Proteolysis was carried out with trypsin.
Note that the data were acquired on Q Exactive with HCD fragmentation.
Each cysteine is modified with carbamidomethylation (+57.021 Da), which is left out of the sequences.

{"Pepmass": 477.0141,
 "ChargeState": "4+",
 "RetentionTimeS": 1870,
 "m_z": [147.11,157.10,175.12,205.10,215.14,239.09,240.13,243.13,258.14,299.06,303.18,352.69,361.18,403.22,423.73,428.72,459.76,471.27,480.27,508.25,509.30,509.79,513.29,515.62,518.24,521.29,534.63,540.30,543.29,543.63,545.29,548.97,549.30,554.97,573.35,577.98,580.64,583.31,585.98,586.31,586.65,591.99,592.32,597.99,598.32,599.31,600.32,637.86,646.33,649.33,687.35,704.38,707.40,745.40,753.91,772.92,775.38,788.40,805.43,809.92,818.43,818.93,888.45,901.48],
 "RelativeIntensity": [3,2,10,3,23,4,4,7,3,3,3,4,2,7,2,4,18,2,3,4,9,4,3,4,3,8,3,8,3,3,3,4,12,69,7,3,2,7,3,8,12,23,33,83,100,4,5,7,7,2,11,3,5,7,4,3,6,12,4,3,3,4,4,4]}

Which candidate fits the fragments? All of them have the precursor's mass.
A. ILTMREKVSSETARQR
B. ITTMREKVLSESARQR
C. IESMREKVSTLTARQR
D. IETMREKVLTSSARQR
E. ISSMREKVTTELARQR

Chosen: D (IETMREKVLTSSARQR).

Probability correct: 0.99
Peak annotations: y1 = 175.12, a2 = 215.14, int(EK-18) = 240.13, b2 = 243.13, int(EK) = 258.14, y2 = 303.18, y6(2+) = 352.69, y7(2+) = 403.22, y8(2+) = 459.76, y9(2+) = 509.30, y4-17 = 513.29, int(ETMR) = 518.24, y13(3+) = 521.29, y14(3+) = 554.97, y10(2+) = 573.35, y15(3+) = 597.99, y15(3+) 13C = 598.32, y5-17 = 600.32, y11(2+) = 637.86, y6-17 = 687.35, y6 = 704.38, y12-17(2+) = 707.40, y13-17(2+) = 772.92, y7-17 = 788.40, y7 = 805.43, b7 = 888.45, y8-17 = 901.48